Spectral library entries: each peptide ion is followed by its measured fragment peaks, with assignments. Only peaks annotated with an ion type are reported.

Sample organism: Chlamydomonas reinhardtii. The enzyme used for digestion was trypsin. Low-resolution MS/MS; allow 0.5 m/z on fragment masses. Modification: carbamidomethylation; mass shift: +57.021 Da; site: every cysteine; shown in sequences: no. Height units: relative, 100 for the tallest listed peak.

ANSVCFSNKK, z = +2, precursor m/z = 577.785
(186.03 7)[b2]  (255.04 12)[b3-H2O]  (273.13 8)[b3]  (355.10 9)[b4-NH3]
(389.26 8)[y3]  (392.14 6)[y6²⁺]  (441.73 7)[y7²⁺]  (476.26 20)[y4]
(485.38 44)[y8²⁺]  (504.27 7)[a5]  (532.31 19)[b5]  (542.29 32)[y9²⁺]
(568.99 100)[precursor-H2O²⁺]  (623.36 16)[y5]  (766.34 10)[b7]  (783.39 67)[y6]
(784.49 23)[y6 isotope]  (882.45 11)[y7]  (969.50 20)[y8]
Match confidence: 99%

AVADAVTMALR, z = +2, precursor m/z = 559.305
(171.11 12)[b2]  (175.11 12)[y1]  (288.22 26)[y2]  (357.21 18)[b4]
(359.28 38)[y3]  (360.26 10)[y3 isotope]  (428.30 53)[b5]  (429.35 12)[b5 isotope]
(490.30 40)[y4]  (491.34 12)[y4 isotope]  (523.93 13)[y10²⁺]  (527.34 68)[b6]
(528.36 23)[b6 isotope]  (550.59 87)[precursor-H2O²⁺]  (591.40 100)[y5]  (592.37 42)[y5 isotope]
(628.41 27)[b7]  (629.40 12)[b7 isotope]  (690.43 63)[y6]  (691.41 32)[y6 isotope]
(741.38 10)[b8-H2O]  (759.42 19)[b8]  (760.41 11)[b8 isotope]  (761.46 29)[y7]
(762.47 12)[y7 isotope]  (830.44 19)[b9]  (876.53 27)[y8]  (877.49 19)[y8 isotope]
(943.54 16)[b10]  (944.57 12)[b10 isotope]  (947.58 84)[y9]  (948.55 63)[y9 isotope]
Match confidence: 99%